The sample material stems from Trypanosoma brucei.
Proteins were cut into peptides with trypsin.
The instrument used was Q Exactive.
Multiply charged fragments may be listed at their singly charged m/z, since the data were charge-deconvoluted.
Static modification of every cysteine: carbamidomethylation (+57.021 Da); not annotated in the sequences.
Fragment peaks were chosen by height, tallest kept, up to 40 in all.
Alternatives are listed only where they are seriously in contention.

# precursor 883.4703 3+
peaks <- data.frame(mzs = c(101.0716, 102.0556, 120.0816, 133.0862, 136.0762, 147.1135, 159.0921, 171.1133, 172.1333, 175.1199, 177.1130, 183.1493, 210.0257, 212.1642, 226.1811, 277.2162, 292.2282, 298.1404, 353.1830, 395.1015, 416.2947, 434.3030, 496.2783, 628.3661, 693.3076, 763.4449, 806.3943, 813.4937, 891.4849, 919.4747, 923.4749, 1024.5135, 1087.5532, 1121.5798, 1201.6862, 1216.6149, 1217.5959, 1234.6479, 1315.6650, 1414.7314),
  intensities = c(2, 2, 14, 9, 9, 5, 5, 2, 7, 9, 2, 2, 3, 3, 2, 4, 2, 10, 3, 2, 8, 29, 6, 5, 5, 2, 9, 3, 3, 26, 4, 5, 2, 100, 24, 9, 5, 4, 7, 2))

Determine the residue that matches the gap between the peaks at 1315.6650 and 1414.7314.
Difference 99.0664, in line with valine (V) (residue mass 99.0684).

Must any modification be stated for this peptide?
No reportable modification.

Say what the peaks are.
1121.5798 [y9], 919.4747 [b8], 120.0816 [Imm-F], 298.1404 [internal-PAE], 136.0762 [Imm-Y], 806.3943 [b7], 1216.6149 [b11], 175.1199 [y1], 1315.6650 [b12], 496.2783 [internal-PAEVV], 693.3076 [b6], 1024.5135 [y8], 1234.6479 [y10], 923.4749 [y7], 101.0716 [Imm-Q], 102.0556 [Imm-E], 1087.5532 [b10], 1414.7314 [b13], 763.4449 [y6]

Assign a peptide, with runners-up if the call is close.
{"GPPYFMLLPAEVVIPTCLQVFTR": 0.99}